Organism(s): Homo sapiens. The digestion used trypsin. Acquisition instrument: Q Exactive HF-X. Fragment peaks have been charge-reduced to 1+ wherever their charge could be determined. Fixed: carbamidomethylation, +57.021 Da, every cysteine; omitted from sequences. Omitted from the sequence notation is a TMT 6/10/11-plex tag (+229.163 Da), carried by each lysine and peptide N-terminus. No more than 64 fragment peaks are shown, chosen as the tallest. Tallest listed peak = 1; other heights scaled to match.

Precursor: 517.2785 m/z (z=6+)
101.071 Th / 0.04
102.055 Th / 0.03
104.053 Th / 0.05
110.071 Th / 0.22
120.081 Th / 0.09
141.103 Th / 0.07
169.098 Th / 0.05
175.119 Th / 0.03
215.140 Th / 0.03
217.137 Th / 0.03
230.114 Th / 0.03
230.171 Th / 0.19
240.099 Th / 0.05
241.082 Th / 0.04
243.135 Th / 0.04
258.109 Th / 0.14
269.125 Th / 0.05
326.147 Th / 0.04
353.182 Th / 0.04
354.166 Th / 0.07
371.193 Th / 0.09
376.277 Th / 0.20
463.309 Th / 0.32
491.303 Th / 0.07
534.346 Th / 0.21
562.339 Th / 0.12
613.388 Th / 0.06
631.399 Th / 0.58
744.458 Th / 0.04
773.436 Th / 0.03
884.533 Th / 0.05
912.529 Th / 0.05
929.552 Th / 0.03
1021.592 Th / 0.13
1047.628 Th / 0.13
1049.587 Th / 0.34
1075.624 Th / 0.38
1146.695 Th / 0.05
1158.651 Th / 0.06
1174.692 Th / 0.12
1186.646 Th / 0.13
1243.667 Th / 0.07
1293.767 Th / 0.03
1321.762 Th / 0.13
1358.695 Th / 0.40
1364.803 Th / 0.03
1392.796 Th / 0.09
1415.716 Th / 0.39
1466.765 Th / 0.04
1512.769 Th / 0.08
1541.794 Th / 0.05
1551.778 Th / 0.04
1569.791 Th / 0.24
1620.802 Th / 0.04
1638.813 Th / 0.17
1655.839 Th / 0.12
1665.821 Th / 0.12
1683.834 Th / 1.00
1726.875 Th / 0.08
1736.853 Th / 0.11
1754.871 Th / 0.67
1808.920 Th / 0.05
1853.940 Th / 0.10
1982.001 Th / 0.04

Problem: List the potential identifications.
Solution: GRPAPGFHHGDGPGNAVQEIMIPASK, 99%

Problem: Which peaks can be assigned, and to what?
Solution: 376.277 (y1+), 463.309 (y2+), 534.346 (y3+), 631.399 (y4+), 912.529 (b7+), 1049.587 (b8+), 1186.646 (b9+), 1243.667 (b10+), 1358.695 (b11+), 1415.716 (b12+), 1512.769 (b13+), 1569.791 (b14+), 1683.834 (b15+), 1754.871 (b16+), 1853.940 (b17+), 1982.001 (b18+), 613.388 (y4-H2O+), 1551.778 (b14-H2O+), 1665.821 (b15-H2O+), 1736.853 (b16-H2O+), 884.533 (a7+), 1021.592 (a8+), 1158.651 (a9+), 1541.794 (a14+), 1655.839 (a15+), 1726.875 (a16+), 141.103 (internal PA-CO), 169.098 (internal PA), 215.140 (internal EI-CO), 230.114 (internal QE-CO), 240.099 (internal QE-H2O), 243.135 (internal EI), 258.109 (internal QE), 269.125 (internal PGN), 326.147 (internal GPGN), 353.182 (internal QEI-H2O), 371.193 (internal QEI), 101.071 (immonium Q), 102.055 (immonium E), 104.053 (immonium M), 110.071 (immonium H), 120.081 (immonium F), 230.171 (cleaved tag)

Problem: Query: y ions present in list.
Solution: y1, y2, y3 and y4.

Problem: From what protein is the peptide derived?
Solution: Far upstream element-binding protein 1 (FUBP1, Q96AE4), residues 171 to 196.